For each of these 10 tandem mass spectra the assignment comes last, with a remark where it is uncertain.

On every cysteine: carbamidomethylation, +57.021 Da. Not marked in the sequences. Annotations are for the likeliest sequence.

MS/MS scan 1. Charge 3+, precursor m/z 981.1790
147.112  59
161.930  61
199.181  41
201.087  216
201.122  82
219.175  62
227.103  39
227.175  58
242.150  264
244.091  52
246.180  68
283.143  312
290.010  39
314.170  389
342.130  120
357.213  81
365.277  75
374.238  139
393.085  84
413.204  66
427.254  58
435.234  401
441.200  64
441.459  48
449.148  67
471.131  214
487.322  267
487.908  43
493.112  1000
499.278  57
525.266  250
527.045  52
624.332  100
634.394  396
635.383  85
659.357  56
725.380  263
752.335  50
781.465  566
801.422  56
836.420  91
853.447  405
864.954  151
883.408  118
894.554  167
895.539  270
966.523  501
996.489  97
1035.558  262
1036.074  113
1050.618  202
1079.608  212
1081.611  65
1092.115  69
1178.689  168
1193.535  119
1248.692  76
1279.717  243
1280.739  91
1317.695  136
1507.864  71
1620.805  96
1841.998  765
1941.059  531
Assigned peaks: -
Assignment: not identified

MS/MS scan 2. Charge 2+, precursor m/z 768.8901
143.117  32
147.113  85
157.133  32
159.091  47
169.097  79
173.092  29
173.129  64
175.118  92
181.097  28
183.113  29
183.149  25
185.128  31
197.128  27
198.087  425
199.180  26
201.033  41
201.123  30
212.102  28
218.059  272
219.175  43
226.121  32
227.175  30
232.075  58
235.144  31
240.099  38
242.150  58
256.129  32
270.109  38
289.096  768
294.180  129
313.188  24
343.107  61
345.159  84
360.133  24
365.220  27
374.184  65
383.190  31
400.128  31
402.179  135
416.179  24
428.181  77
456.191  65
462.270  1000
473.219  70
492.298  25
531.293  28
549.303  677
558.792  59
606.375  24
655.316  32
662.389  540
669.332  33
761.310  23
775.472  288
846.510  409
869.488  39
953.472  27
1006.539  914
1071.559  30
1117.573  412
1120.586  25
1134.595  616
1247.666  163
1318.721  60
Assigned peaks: -
Assignment: no reliable match

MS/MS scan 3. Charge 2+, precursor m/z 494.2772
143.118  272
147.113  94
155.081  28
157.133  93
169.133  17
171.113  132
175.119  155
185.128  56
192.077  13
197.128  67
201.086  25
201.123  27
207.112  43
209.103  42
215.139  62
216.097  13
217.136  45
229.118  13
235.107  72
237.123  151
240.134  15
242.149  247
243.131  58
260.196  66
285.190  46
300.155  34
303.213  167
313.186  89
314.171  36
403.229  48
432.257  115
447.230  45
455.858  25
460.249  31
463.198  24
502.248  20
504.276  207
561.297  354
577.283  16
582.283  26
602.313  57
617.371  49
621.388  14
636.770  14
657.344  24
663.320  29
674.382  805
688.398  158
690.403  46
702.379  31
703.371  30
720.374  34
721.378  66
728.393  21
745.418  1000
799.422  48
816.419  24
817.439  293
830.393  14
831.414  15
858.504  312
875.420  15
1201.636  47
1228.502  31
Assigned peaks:
m/z 175.119: y1
m/z 303.213: y2
m/z 432.257: y3
m/z 561.297: y4
m/z 674.382: y5
m/z 858.504: y7
m/z 201.086: b2
m/z 314.171: b3
Assignment: EALLEEKR (95%)

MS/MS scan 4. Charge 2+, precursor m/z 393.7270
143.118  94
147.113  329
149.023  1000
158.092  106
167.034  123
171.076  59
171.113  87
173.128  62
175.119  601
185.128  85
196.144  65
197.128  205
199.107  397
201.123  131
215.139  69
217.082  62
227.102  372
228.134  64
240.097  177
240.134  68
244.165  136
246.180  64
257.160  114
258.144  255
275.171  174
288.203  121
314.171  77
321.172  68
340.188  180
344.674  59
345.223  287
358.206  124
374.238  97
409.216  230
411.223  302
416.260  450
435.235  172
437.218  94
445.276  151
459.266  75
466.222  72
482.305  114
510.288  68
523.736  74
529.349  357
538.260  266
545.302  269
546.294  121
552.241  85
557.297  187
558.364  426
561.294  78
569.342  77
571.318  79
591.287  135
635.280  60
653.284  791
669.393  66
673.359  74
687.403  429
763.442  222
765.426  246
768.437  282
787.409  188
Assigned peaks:
m/z 175.119: y1
m/z 288.203: y2
m/z 345.223: y3
m/z 459.266: y4
m/z 158.092: y1-NH3
m/z 201.123: a2
Assignment: DIVNGLR (15%) or LAEQLGR (15%)
The evidence is split between these peptides.

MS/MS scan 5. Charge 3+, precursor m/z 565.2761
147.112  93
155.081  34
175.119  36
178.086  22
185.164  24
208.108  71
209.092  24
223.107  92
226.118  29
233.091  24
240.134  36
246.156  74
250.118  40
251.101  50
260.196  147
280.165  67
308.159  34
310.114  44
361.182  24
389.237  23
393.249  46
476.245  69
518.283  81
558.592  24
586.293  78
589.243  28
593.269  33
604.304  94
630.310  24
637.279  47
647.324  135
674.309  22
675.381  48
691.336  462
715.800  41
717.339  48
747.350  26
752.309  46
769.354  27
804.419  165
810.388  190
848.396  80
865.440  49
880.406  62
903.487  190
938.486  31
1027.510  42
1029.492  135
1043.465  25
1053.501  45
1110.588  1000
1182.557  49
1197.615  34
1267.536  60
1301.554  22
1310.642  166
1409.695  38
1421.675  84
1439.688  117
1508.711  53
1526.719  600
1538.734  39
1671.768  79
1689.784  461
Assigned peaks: -
Assignment: none found

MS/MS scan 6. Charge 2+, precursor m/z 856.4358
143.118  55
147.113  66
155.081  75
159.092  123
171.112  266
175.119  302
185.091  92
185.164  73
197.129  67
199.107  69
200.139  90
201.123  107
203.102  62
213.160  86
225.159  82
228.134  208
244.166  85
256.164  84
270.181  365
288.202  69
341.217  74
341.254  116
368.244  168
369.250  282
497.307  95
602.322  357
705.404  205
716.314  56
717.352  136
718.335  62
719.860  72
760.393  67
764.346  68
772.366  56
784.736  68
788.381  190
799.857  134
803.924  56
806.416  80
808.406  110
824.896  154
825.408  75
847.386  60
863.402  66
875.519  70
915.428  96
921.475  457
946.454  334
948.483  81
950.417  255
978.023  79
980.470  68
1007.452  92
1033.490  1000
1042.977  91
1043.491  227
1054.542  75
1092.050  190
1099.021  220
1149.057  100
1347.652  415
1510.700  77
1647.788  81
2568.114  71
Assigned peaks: -
Assignment: no reliable match

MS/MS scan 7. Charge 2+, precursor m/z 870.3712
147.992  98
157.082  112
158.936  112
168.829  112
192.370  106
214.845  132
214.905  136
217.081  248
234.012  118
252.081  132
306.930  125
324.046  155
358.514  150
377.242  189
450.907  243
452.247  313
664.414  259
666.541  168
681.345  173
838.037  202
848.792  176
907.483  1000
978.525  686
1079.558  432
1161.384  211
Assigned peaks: -
Assignment: no confident match

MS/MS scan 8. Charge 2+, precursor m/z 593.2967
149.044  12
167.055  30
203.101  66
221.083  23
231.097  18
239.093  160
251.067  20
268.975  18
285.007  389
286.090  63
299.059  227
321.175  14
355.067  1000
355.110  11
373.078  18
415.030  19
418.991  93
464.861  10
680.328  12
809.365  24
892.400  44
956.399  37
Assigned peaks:
m/z 321.175: y3
m/z 203.101: b2
Assignment: TTITSSHHSSK (30%)

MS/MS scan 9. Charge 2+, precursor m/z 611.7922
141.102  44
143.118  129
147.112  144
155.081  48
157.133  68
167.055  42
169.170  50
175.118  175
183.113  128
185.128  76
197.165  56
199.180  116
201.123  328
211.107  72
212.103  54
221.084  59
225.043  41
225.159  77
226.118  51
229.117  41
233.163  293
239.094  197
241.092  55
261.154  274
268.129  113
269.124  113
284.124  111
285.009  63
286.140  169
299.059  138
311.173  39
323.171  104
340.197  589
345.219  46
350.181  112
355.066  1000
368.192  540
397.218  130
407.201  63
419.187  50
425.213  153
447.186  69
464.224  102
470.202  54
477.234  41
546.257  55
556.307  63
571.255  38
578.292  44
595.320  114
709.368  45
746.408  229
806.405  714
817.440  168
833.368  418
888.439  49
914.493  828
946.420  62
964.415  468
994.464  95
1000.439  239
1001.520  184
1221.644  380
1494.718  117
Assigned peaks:
m/z 147.112: y1
m/z 261.154: y2
m/z 806.405: y7
m/z 994.464: y9
m/z 229.117: b2
m/z 286.140: b3
m/z 211.107: b2-H2O
m/z 268.129: b3-H2O
m/z 201.123: a2
Assignment: EVGMPADYVNK (70%)

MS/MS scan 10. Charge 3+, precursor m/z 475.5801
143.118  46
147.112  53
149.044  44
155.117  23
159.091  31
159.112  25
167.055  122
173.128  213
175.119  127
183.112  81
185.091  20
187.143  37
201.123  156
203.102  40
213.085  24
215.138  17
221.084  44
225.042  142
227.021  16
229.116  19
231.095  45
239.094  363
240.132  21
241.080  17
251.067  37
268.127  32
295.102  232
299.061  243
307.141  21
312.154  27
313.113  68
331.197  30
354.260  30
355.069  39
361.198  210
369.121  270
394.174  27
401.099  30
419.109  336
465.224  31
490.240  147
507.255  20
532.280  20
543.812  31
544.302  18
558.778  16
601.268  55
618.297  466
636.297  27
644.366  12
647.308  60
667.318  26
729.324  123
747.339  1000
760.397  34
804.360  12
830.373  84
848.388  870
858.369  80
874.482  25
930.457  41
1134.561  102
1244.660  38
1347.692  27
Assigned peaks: -
Assignment: unassigned

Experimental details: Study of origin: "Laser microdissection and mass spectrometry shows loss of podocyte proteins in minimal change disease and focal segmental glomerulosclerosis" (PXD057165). This sample is of Homo sapiens origin. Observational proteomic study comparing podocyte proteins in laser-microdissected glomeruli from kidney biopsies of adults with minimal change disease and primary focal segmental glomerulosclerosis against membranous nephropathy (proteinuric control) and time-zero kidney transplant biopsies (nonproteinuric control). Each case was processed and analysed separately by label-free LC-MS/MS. Proteins were proteolysed with trypsin. Data were collected on Q Exactive.